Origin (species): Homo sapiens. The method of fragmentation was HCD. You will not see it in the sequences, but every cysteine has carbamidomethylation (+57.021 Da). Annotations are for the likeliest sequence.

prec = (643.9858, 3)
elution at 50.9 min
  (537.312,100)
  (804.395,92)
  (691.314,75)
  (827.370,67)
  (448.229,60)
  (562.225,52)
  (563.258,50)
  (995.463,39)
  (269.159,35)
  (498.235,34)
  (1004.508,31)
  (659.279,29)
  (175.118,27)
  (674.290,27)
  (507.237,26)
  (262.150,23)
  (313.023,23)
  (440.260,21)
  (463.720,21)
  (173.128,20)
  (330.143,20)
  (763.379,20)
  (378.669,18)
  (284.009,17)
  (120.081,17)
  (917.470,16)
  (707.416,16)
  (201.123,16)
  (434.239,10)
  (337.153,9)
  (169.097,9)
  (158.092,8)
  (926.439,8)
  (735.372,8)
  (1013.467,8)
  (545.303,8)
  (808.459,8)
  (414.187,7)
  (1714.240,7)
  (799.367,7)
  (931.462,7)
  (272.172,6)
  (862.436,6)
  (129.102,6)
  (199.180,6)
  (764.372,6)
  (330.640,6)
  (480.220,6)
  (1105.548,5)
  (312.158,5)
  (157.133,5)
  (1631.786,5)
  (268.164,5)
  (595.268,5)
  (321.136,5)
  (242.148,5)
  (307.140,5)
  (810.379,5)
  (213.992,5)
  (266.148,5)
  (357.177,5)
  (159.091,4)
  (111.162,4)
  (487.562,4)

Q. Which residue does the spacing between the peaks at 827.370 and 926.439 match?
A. The interval measures 99.069 and matches valine (V), residue mass 99.068.

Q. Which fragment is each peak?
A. 158.092: y1-NH3, 159.091: Imm-W, 169.097: internal PA, 173.128: internal SL-CO, 175.118: y1, 201.123: internal SL, 242.148: internal LQ, 262.150: y2, 266.148: internal PPA, 268.164: internal PAV, 321.136: b5-H2O²⁺, 330.143: b5²⁺, 337.153: y5-H2O²⁺, 357.177: internal LQD, 378.669: b6²⁺, 414.187: b7²⁺, 448.229: y3, 463.720: b8²⁺, 498.235: b9-H2O²⁺, 507.237: b9²⁺, 562.225: b4, 563.258: y4, 659.279: b5, 674.290: y5-NH3, 691.314: y5, 804.395: y6, 827.370: b7, 862.436: b8-CH4SO, 917.470: y7, 926.439: b8, 995.463: b9-H2O, 1004.508: y8, 1013.467: b9

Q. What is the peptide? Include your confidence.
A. RM[Oxidation]EEPPAVSLLQDWSR, confident